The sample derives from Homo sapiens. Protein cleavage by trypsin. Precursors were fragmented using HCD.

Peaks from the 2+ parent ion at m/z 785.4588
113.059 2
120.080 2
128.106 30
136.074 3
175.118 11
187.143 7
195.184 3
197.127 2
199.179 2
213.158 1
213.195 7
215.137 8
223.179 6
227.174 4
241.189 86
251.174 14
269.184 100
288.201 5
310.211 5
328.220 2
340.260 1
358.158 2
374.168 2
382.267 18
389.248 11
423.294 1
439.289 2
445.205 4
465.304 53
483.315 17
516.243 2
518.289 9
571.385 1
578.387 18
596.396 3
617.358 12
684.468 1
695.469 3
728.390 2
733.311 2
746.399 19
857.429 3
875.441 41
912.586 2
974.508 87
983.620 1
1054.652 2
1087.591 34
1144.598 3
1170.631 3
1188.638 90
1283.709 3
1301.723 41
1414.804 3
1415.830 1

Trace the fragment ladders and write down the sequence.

The neutral mass calculated from the precursor m/z 785.4588 and charge 2+ is 1568.903 Da.

y series, read from the C-terminus, beginning at water plus a proton (19.018):
y1 175.118: +156.100 = R
y2 288.201: +113.083 = L/I
y3 389.248: +101.047 = T
y4 518.289: +129.041 = E
y5 617.358: +99.069 = V
y6 746.399: +129.041 = E
y7 875.441: +129.042 = E
y8 974.508: +99.067 = V
y9 1087.591: +113.083 = L/I
y10 1188.638: +101.047 = T
y11 1301.723: +113.085 = L/I
y12 1414.804: +113.081 = L/I
Whole peptide (MH+) minus the last y ion: 155.11 = L/I with the terminal +42.01

b ions, from the N-terminus, starting at a proton (1.007):
b? 269.184: +268.177 = an open gap
b? 382.267: +113.083 = L/I
b? 483.315: +101.048 = T
b? 596.396: +113.081 = L/I
b? 695.469: +99.073 = V

The matched peptide reads (+42.01)-ILITIVEEVETLR and has a calculated mass of 1568.903 Da. The ladders do not distinguish L from I.

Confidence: almost certain
Peak assignments:
ion	m/z
a(1)	128.106
y(1)	175.118
int(IT-CO)	187.143
int(IT-H2O)	197.127
int(LI-CO)	199.179
int(IV)	213.158
int(IT)	215.137
int(LI)	227.174
a(2)	241.189
b(2)-H2O	251.174
b(2)	269.184
y(2)	288.201
int(LIT-H2O)	310.211
int(LIT)	328.220
int(VEE)	358.158
b(3)	382.267
y(3)	389.248
b(4)-H2O	465.304
b(4)	483.315
y(4)	518.289
b(5)-H2O	578.387
b(5)	596.396
y(5)	617.358
b(6)	695.469
y(6)-H2O	728.390
y(6)	746.399
y(7)-H2O	857.429
y(7)	875.441
y(8)	974.508
y(9)	1087.591
y(10)-H2O	1170.631
y(10)	1188.638
y(11)-H2O	1283.709
y(11)	1301.723
y(12)	1414.804